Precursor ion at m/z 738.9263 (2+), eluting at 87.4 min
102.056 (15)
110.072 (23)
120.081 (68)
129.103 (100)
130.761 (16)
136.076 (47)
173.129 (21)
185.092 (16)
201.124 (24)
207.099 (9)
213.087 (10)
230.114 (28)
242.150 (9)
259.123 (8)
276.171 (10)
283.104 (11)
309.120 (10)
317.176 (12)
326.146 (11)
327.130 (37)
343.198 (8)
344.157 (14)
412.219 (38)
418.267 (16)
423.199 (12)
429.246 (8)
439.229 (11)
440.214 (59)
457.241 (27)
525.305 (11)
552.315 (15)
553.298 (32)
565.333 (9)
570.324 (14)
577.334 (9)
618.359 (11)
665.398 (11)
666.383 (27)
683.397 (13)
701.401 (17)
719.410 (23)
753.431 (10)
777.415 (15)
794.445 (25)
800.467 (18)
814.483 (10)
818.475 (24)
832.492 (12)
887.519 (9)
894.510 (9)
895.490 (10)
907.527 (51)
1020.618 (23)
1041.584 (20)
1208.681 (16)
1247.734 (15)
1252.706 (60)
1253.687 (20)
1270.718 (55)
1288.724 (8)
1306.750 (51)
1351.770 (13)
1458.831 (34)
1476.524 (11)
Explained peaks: 418.27 is y4, 565.33 is y5, 666.38 is y6, 794.45 is y7, 907.53 is y8, 1020.62 is y9, 1247.73 is y11, 230.11 is b2, 344.16 is b3, 457.24 is b4, 570.32 is b5, 1288.72 is b11, 777.42 is y7-NH3, 213.09 is b2-NH3, 326.15 is b3-H2O, 327.13 is b3-NH3, 439.23 is b4-H2O, 440.21 is b4-NH3, 552.32 is b5-H2O, 553.30 is b5-NH3, 665.40 is b6-H2O, 894.51 is b8-H2O, 895.49 is b8-NH3, 1041.58 is b9-H2O, 1270.72 is b11-H2O, 429.25 is a4, 173.13 is internal TV-CO, 201.12 is internal TV, 242.15 is internal LQ, 276.17 is internal FK, 343.20 is internal LQT, 120.08 is F immonium
Proposed sequence: QTNLILQTFKTVA
ID confidence: secure
Alternatives: none close
Modified residues: none; Theoretical neutral mass: 1475.8348 Da; Precursor mass error: +2.2 ppm; Bonds covered: 9 of 12; Protein match: Programmed cell death protein 10 (PDCD10, Q9BUL8); Position in protein: 200-212; Measured neutral mass: 1475.838 Da

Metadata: Sample source (organism): Homo sapiens. Enzyme field: none; sample not digested. Which instrument? Q Exactive HF.